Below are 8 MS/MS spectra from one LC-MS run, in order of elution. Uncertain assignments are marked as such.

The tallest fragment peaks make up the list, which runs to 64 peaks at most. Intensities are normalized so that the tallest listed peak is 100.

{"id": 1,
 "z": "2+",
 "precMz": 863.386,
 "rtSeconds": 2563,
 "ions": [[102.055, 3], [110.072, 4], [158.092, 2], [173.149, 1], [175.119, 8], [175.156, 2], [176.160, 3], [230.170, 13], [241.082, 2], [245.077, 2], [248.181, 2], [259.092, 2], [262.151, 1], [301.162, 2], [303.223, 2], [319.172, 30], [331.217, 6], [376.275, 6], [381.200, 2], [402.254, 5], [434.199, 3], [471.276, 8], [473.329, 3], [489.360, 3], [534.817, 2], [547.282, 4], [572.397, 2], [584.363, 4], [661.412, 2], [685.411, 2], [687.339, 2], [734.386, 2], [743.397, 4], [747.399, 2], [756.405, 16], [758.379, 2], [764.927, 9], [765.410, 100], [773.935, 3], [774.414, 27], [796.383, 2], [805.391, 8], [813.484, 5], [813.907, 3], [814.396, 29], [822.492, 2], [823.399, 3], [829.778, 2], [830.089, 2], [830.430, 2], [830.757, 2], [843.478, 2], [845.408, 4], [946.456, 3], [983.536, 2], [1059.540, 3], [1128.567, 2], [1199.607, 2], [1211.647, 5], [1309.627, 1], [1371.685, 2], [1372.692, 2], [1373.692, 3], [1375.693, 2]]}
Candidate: (tmt)-TAS(ph)LTSAAS(ph)IDGSR
Confidence in the match: 99%
Fragment ions:
y1-NH3 158.092
y1 175.119
intact tag 230.170
y2 262.151
y3-H2O 301.162
a1 303.223
y3 319.172
b1 331.217
b2 402.254
y4 434.199
b3-H3PO4 471.276
y5 547.282
b4-H3PO4 584.363
b5-H3PO4 685.411
y7-H3PO4 687.339
y8-H3PO4 758.379
precursor-H3PO4(2+) 814.396
b7-H3PO4 843.478
y9-H3PO4 845.408
y10-H3PO4 946.456
y11-H3PO4 1059.540
b11-H3PO4 1309.627

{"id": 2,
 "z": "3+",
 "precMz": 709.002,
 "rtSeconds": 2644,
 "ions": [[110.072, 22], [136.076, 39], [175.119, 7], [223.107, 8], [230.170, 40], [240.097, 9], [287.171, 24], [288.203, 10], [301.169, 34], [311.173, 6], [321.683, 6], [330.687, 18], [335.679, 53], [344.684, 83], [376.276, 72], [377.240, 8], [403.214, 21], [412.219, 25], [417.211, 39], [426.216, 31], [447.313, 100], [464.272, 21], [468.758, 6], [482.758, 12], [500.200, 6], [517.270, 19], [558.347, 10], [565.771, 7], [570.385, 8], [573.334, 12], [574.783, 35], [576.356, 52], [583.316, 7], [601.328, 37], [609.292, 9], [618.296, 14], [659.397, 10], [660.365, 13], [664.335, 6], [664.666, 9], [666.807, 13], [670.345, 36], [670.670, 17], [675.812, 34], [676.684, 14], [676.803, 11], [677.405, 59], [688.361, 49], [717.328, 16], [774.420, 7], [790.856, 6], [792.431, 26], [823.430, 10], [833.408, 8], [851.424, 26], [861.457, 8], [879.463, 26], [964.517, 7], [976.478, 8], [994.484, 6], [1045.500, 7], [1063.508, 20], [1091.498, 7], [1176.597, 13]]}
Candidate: (tmt)-FSHSYLS(ph)DSDTEAK(tmt)
Confidence in the match: 99%
Fragment ions:
imm. H 110.072
imm. Y 136.076
intact tag 230.170
b3(2+) 301.169
b4-H2O(2+) 335.679
b4(2+) 344.684
y1 376.276
b1 377.240
b5-H2O(2+) 417.211
b5(2+) 426.216
y2 447.313
b2 464.272
b6(2+) 482.758
b7-H3PO4(2+) 517.270
y3-H2O 558.347
a3 573.334
b8-H3PO4(2+) 574.783
y3 576.356
b3-H2O 583.316
b3 601.328
b9-H3PO4(2+) 618.296
y4-H2O 659.397
a4 660.365
b4-H2O 670.345
b10-H3PO4(2+) 675.812
y4 677.405
b4 688.361
y5-H2O 774.420
b12-H3PO4(2+) 790.856
y5 792.431
a5 823.430
b5-H2O 833.408
b5 851.424
y6-H2O 861.457
y6 879.463
b6 964.517
y7-H2O 976.478
y7 994.484
y8-H3PO4 1063.508
y9-H3PO4 1176.597

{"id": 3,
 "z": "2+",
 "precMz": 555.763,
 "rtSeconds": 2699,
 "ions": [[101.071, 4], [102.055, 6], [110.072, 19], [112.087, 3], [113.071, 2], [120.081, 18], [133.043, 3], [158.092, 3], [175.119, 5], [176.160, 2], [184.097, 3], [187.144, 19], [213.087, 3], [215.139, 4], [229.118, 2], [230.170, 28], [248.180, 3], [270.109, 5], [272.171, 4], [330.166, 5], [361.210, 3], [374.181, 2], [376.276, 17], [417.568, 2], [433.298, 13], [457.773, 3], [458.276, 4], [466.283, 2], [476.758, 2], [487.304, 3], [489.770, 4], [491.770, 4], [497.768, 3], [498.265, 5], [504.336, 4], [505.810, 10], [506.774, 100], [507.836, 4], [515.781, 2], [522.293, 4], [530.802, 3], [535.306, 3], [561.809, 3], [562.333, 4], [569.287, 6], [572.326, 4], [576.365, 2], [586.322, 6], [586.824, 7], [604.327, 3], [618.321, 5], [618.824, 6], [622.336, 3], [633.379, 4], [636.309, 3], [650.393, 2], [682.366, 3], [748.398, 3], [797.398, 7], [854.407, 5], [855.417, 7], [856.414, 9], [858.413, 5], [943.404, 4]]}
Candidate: (tmt)-FASSFS(ph)R
Confidence in the match: 65%
Next best: (tmt)-FASS(ph)FSR - 30%
Fragment ions (first sequence):
imm. R-NH3 112.087
imm. F 120.081
y1-NH3 158.092
y1 175.119
intact tag 230.170
precursor-H3PO4(2+) 506.774
b3 535.306
b4-H2O 604.327
b4 622.336
y6-H3PO4 636.309

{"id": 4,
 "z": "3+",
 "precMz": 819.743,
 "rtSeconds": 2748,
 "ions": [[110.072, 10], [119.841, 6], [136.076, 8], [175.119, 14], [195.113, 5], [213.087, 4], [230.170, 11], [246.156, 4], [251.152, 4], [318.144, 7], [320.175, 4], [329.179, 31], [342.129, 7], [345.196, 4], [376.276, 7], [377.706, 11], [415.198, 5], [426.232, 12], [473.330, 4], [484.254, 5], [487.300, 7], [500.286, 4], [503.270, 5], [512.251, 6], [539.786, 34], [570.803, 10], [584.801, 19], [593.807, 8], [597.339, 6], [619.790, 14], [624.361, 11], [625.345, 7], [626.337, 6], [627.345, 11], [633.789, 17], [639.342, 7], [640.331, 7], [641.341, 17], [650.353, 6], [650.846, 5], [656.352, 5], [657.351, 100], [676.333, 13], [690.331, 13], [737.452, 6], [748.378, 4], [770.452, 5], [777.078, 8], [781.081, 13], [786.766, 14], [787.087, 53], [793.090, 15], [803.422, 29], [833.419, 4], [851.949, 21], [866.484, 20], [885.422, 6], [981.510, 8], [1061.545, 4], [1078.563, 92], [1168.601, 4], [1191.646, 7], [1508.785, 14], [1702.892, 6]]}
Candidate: (tmt)-DRSS(ph)PPPGYIPDELHQIAR
Confidence in the match: 95%
Fragment ions:
imm. H 110.072
imm. Y 136.076
y1 175.119
PP internal 195.113
PD internal 213.087
intact tag 230.170
y2 246.156
b2(2+) 251.152
PGY internal 318.144
b4-H3PO4(2+) 329.179
PDE internal 342.129
b1 345.196
b5-H3PO4(2+) 377.706
PPGY internal 415.198
b6-H3PO4(2+) 426.232
y4 487.300
b8-H3PO4(2+) 503.270
PPPGY internal 512.251
y9(2+) 539.786
b9-H3PO4(2+) 584.801
y5 624.361
b9(2+) 633.789
b10-H3PO4(2+) 641.341
b4-H3PO4 657.351
b10(2+) 690.331
precursor-H3PO4(3+) 787.087
y14(2+) 803.422
y15(2+) 851.949
y7 866.484
y8 981.510
y9-NH3 1061.545
y9 1078.563
b9-H3PO4 1168.601
y10 1191.646
y13 1508.785
y15 1702.892

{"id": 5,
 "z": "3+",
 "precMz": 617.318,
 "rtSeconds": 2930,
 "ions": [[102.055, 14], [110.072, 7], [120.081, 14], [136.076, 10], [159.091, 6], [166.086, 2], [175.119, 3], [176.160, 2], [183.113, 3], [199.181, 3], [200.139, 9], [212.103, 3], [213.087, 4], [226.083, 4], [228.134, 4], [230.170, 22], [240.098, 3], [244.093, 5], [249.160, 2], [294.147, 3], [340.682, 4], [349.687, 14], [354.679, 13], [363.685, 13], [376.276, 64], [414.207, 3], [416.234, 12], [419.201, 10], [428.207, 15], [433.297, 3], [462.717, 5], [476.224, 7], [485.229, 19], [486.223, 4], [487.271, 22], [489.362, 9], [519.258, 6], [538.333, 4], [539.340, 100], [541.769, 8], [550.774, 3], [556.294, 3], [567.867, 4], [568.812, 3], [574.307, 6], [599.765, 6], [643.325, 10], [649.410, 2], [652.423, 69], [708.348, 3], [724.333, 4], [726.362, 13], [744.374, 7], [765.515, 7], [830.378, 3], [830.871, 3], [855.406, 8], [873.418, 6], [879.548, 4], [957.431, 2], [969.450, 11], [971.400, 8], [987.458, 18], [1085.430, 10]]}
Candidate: (tmt)-ADASS(ph)TENILYK(tmt)
Confidence in the match: 80%
Next best: (tmt)-ADASST(ph)ENILYK(tmt) - 15%; (tmt)-ADAS(ph)STENILYK(tmt) - 5%
Fragment ions (first sequence):
imm. E 102.055
imm. Y 136.076
NI-CO internal 200.139
EN-H2O internal 226.083
NI internal 228.134
intact tag 230.170
EN internal 244.093
y1 376.276
b2 416.234
b3 487.271
y2 539.340
b4-H2O 556.294
b4 574.307
b5-H3PO4 643.325
y3 652.423
b6-H3PO4 744.374
y4 765.515
b7-H3PO4 873.418
y5 879.548
b7 971.400
b8-H3PO4 987.458
b8 1085.430

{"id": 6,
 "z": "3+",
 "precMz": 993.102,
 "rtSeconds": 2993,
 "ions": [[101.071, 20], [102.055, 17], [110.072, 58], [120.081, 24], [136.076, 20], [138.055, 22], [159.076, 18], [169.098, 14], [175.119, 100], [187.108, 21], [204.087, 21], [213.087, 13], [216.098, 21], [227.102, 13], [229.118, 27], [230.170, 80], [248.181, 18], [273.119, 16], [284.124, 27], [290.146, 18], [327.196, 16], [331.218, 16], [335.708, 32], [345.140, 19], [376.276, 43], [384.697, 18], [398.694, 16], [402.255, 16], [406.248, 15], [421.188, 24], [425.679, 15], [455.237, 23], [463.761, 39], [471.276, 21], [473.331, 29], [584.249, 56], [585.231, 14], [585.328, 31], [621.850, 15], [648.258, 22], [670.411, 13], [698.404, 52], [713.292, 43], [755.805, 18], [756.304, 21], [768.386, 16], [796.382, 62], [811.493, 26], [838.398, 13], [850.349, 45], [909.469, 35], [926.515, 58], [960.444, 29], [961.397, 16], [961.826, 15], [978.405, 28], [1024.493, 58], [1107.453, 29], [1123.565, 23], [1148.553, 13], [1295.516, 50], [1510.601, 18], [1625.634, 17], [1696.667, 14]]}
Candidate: (tmt)-TAS(ph)NIIDVSAADSQGMEQHEYMDR
Confidence in the match: 99%
Fragment ions:
imm. Q 101.071
imm. E 102.055
imm. H 110.072
imm. Y 136.076
SA internal 159.076
VS-H2O internal 169.098
y1 175.119
VS internal 187.108
SQ internal 216.098
ID internal 229.118
intact tag 230.170
y2-NH3 273.119
y2 290.146
b1 331.218
SAAD internal 345.140
b2 402.255
y3 421.188
y6(2+) 425.679
b3-H3PO4 471.276
y4 584.249
y10(2+) 648.258
b5-H3PO4 698.404
y5 713.292
y12(2+) 755.805
y12(2+)+i 756.304
a5 768.386
b5 796.382
b6-H3PO4 811.493
y6 850.349
b6 909.469
b7-H3PO4 926.515
precursor-H3PO4(3+) 960.444
y7 978.405
b7 1024.493
y8 1107.453
b8 1123.565
y10 1295.516
y12 1510.601
y13 1625.634
y14 1696.667

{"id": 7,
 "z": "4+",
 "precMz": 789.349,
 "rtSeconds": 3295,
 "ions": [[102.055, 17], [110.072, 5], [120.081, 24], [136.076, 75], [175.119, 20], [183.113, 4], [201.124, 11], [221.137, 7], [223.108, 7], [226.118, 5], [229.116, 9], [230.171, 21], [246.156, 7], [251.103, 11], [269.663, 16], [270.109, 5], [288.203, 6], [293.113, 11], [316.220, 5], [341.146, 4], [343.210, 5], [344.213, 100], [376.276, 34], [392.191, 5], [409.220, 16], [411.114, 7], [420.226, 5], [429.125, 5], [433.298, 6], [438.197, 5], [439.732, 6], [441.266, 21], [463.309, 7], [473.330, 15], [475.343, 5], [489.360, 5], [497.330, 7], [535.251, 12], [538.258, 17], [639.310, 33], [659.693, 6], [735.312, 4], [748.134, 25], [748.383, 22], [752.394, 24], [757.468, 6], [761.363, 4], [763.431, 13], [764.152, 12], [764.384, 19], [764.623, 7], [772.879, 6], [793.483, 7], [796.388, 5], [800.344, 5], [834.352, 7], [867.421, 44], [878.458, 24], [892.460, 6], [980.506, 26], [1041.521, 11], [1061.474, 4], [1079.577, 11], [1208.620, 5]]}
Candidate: (tmt)-NPPPQDYES(ph)DDESYEVLDLTEYAR
Confidence in the match: 60%
Next best: (tmt)-NPPPQDYESDDES(ph)YEVLDLTEYAR - 35%
Fragment ions (first sequence):
imm. E 102.055
imm. Y 136.076
y1 175.119
EV-CO internal 201.124
SY-CO internal 223.108
PQ internal 226.118
EV internal 229.116
intact tag 230.171
y2 246.156
SY internal 251.103
YE internal 293.113
a1 316.220
PQD internal 341.146
b1 344.213
y3-NH3 392.191
y3 409.220
PPPQ internal 420.226
PPQD internal 438.197
b2 441.266
PPPQD internal 535.251
y4 538.258
y5 639.310
y6 752.394
b5 763.431
y7 867.421
b6 878.458
y8 980.506
b7 1041.521
y9 1079.577
y10 1208.620

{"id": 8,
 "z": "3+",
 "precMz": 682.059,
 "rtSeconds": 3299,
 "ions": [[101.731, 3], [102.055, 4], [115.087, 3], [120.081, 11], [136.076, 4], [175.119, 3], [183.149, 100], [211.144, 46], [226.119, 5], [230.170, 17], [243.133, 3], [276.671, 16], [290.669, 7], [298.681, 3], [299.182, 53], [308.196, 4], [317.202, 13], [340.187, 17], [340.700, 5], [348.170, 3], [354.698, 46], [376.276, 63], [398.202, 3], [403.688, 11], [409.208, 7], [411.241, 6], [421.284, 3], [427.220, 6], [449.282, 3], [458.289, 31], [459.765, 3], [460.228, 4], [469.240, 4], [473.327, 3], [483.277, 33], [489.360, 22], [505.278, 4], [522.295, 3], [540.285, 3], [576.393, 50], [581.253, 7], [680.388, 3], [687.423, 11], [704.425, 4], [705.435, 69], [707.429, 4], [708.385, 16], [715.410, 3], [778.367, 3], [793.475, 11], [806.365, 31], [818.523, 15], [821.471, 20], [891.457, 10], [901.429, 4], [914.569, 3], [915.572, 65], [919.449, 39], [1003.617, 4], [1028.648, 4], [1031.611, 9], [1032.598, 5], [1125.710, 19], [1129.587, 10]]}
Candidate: (tmt)-SPS(ph)PQLPLPIESIK(tmt)
Confidence in the match: 90%
Fragment ions:
imm. E 102.055
LP-CO internal 183.149
LP internal 211.144
PQ internal 226.119
intact tag 230.170
IE internal 243.133
PLP internal 308.196
b1 317.202
PIE internal 340.187
y1 376.276
LPLP internal 421.284
PIES internal 427.220
y6-H2O(2+) 449.282
y6(2+) 458.289
b3-H3PO4 483.277
y2 489.360
y3 576.393
b3 581.253
y4-H2O 687.423
y4 705.435
b5-H3PO4 708.385
a5 778.367
b5 806.365
y5 818.523
b6-H3PO4 821.471
a6 891.457
y6 915.572
b6 919.449
y7 1028.648
b8-H3PO4 1031.611
y8 1125.710
b8 1129.587

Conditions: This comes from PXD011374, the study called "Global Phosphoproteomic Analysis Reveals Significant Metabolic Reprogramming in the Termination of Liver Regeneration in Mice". Origin (species): Mus musculus. Sample details: material: liver; extract: phosphopeptides (IMAC enrichment). The protein sample was treated with trypsin for digestion. Note that the data were acquired on Q Exactive Plus with HCD fragmentation.